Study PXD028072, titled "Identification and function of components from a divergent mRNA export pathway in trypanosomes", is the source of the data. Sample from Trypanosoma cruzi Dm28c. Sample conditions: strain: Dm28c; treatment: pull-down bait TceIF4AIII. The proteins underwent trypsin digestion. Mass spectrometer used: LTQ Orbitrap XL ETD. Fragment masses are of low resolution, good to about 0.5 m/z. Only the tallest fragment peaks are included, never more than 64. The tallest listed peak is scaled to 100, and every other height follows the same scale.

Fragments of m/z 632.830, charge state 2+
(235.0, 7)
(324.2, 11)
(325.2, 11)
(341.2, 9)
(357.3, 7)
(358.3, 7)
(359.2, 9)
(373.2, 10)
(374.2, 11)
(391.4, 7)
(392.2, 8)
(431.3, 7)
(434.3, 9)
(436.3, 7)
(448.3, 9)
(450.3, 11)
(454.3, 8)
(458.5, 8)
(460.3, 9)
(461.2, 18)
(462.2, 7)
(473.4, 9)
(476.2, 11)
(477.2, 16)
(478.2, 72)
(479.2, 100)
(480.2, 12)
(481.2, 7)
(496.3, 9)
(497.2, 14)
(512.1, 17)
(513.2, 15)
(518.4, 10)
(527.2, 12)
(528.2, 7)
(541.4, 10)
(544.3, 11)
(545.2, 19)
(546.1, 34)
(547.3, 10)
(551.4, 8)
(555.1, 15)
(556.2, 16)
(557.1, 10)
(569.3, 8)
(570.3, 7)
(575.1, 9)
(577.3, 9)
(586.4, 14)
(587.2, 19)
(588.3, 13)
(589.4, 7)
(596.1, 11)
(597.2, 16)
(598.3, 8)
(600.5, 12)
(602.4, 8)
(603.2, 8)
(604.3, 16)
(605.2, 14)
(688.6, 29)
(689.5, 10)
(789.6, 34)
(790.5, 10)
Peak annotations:
* 374.2 = y3
* 473.4 = y4
* 544.3 = y5
* 688.6 = y7
* 789.6 = y8
* 476.2 = b5
* 577.3 = b6
* 357.3 = y3-NH3
* 546.1 = y11-H2O^2
* 448.3 = a5
* 689.5 = y7+i
* 790.5 = y8+i
Peptide matches:
1) GVDGFTGSAVQVK (confidence 99%)
Intensity explained: 21%; Bond coverage: 5 of 12; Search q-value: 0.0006; Protein match: DUF2817 domain-containing protein (TCDM_02131, V5BX50); Residues: 153-165; Protein's organism: Trypanosoma cruzi; Residues the ladder does not order: G1-F5, G7-S8, Q11-K13